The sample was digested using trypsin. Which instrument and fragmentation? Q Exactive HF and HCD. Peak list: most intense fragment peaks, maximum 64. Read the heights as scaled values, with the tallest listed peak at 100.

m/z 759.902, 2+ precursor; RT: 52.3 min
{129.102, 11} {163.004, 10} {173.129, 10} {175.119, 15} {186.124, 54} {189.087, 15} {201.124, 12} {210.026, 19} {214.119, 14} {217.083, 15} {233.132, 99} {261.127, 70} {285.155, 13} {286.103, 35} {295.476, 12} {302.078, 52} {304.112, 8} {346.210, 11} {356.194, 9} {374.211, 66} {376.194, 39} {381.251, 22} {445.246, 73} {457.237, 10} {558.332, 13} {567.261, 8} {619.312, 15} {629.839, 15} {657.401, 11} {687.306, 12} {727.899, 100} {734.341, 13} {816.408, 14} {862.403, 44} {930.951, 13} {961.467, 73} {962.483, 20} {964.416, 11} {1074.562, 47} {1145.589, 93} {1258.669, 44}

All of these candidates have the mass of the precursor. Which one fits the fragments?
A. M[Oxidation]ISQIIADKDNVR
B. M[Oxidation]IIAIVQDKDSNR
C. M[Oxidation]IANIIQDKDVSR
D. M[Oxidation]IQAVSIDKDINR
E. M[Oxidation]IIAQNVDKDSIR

Best fit: B
Matched b and y fragment ions: 4 for A, 15 for B, 4 for C, 4 for D and 8 for E.

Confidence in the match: secure
Identified fragments:
| m/z | ion |
|---|---|
| 175.119 | y1 |
| 233.132 | a2 |
| 261.127 | b2 |
| 346.210 | a3 |
| 356.194 | b3-18 |
| 374.211 | b3 |
| 376.194 | y3 |
| 381.251 | b4-64 |
| 445.246 | b4 |
| 558.332 | b5 |
| 619.312 | y5 |
| 629.839 | y11(2+) |
| 657.401 | b6 |
| 727.899 | precursor-64(2+) |
| 734.341 | y6 |
| 862.403 | y7 |
| 961.467 | y8 |
| 1074.562 | y9 |
| 1145.589 | y10 |
| 1258.669 | y11 |